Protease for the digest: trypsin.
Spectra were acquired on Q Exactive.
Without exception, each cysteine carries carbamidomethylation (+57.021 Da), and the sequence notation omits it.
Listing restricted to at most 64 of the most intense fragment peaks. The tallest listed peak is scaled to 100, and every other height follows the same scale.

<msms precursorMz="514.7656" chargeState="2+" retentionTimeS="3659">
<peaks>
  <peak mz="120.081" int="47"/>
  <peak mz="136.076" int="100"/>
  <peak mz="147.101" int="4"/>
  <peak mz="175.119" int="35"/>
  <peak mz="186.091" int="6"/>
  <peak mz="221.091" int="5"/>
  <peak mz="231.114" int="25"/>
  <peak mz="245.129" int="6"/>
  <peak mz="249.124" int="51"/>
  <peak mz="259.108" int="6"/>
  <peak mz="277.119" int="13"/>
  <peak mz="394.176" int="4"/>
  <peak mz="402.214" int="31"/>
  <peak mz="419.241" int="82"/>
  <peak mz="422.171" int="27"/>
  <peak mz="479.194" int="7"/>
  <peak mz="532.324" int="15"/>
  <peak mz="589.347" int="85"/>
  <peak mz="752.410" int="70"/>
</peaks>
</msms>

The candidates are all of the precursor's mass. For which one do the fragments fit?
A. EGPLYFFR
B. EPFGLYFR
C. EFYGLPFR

C fits best. The b and y ion matches total 1 for A, 1 for B and 6 for C.

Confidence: high, 99%
Marked peaks:
- Imm-F, 120.081
- Imm-Y, 136.076
- y1, 175.119
- YG internal, 221.091
- PF internal, 245.129
- a2, 249.124
- b2-H2O, 259.108
- b2, 277.119
- y3-NH3, 402.214
- y3, 419.241
- b3-H2O, 422.171
- b4-H2O, 479.194
- y4, 532.324
- y5, 589.347
- y6, 752.410